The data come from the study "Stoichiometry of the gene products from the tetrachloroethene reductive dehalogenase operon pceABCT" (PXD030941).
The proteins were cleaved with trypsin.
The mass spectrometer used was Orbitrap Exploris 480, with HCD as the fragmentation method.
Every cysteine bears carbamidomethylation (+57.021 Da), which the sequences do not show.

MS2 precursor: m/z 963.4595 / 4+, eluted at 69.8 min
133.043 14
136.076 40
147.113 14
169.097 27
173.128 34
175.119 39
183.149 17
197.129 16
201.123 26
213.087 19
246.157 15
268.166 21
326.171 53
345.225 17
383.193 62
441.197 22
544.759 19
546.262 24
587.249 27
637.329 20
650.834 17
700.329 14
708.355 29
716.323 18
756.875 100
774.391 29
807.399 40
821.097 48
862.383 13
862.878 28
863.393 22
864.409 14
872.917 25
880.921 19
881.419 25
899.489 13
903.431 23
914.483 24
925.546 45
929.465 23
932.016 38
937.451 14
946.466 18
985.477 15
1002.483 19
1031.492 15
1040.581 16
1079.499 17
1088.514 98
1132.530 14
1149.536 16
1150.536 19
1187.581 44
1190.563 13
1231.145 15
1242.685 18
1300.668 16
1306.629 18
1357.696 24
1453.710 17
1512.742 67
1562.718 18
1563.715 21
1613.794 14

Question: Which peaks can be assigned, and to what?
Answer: 175.119 -> y1 +R | 246.157 -> y2 +A | 345.225 -> y3 +V | 637.329 -> y5 +YE | 774.391 -> y6 +H | 903.431 -> y7 +E | 1031.492 -> y8 +Q | 1088.514 -> y9 +G | 544.759 -> y9^2 | 1187.581 -> y10 +V | 1300.668 -> y11 +I | 650.834 -> y11^2 | 708.355 -> y12^2 +D | 1512.742 -> y13 +P | 756.875 -> y13^2 | 1613.794 -> y14 +T | 807.399 -> y14^2 | 880.921 -> y15^2 +M(+15.99) | 937.451 -> y16^2 +I | 201.123 -> b2 +SI | 587.249 -> b6-H2O | 700.329 -> b7-H2O | 863.393 -> b8-H2O | 173.128 -> a2 | 169.097 -> int(PA) | 213.087 -> int(DP) | 268.166 -> int(PAV) | 326.171 -> int(DPL) | 383.193 -> int(PAVD) | 441.197 -> int(DPLD) | 136.076 -> immonium Y | 881.419 -> y15^2+i

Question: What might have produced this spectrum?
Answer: SISEMGIYPAVDPLDSSSQIM(+15.99)TPDIVGQEHYEVAR 95%

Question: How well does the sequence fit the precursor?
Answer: m/z calculated: 963.4592. Resulting error: +0.3 ppm.

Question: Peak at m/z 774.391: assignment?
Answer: mz=774.391; ion=y6; description=the last 6 residues (HYEVAR), charge 1+